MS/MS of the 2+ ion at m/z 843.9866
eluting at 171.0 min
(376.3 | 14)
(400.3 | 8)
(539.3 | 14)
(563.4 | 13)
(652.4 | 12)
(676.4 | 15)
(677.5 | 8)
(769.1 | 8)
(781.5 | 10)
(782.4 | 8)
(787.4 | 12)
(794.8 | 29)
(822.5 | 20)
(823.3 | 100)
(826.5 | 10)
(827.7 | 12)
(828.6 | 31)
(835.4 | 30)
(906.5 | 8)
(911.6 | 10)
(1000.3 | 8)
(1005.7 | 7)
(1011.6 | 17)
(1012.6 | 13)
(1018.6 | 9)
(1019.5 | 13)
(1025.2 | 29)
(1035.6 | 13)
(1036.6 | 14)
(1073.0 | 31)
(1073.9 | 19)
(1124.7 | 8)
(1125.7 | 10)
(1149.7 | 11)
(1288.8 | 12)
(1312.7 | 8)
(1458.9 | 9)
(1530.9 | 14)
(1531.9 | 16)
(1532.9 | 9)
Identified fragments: 376.3 = y1 +K[TMT6plex] | 539.3 = y2 +Y | 652.4 = y3 +I | 781.5 = y4 +E | 1011.6 = y6 +TE | 1124.7 = y7 +I | 400.3 = b2 +[TMT6plex]-GL | 563.4 = b3 +Y | 676.4 = b4 +I | 906.5 = b6 +TE | 1035.6 = b7 +E | 835.4 = precursor-H2O^2 | 677.5 = b4 13C | 1012.6 = y6 13C
ID: [TMT6plex]-GLYITEEIYK[TMT6plex]
How sure: confident, 99%
Could also be: none
Mods: a TMT 6/10/11-plex tag on the N-terminus and a TMT 6/10/11-plex tag on K10
Formula: C74[13C]8H129N13[15N]2O22
Monoisotopic mass: 1685.9646 Da
Precursor mass error: -3.5 ppm
Bonds covered: 7 of 9
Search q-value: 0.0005
Source protein: Arginase-1 (Arg1, P07824)
Location: 257-266
Protein's organism: Rattus norvegicus
Order taken from the database: G1-L2, T5-E6

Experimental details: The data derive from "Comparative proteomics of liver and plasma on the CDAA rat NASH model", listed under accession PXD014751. Sample: Rattus norvegicus. Recorded for this sample: strain: Han Wistar (RjHan:WI); time: 12 weeks on diet; diet: CDAA and CSAA animals mixed in one TMT plex. Enzyme: trypsin. Run on Orbitrap Fusion Lumos, fragmented with CID. Low-resolution MS/MS; allow 0.5 m/z on fragment masses.